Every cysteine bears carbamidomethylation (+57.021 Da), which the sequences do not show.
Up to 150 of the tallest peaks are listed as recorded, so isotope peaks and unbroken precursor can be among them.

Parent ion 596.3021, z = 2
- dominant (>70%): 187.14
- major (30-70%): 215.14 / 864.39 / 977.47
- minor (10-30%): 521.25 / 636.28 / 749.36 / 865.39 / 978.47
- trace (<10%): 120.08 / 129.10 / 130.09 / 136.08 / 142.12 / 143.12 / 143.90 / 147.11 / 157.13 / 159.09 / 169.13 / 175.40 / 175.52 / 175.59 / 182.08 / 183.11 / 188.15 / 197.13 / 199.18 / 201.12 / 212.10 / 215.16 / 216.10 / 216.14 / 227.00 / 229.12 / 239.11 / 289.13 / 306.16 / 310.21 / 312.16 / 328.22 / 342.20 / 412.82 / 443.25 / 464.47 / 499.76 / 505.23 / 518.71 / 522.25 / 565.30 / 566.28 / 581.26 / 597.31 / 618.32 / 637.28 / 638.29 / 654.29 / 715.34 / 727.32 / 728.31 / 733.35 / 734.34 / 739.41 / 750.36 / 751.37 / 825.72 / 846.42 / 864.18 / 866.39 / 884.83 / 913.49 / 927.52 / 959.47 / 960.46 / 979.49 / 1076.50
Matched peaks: a2 at 187.14, a2 isotope at 188.15, b2-H2O at 197.13, internal LD-CO at 201.12, b2 at 215.14, internal NT at 216.10, b2 isotope at 216.14, internal LD at 229.12, y2-NH3 at 289.13, b3-H2O at 310.21, b3 at 328.22, internal LLD at 342.20, b4 at 443.25, y4 at 521.25, y4 isotope at 522.25, y5 at 636.28, y5 isotope at 637.28, y6 at 749.36, y6 isotope at 750.36, y6 2nd isotope at 751.37, y7 at 864.39, y7 isotope at 865.39, y7 2nd isotope at 866.39, y8-H2O at 959.47, y8 at 977.47, y8 isotope at 978.47
Proposed sequence: TLLDIDNTRM (confidence 0.90)
Modified residues: none | Share of listed intensity explained: 76% | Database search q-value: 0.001 | Source protein: Keratin, type I cytoskeletal 9 (KRT9, P35527) | Protein positions: 225-234 | Organism: Homo sapiens

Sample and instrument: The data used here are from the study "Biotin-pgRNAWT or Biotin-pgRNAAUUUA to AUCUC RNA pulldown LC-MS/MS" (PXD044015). The sample originates from Homo sapiens. The protein sample was treated with trypsin for digestion. Which instrument and fragmentation? Orbitrap Exploris 480 and HCD.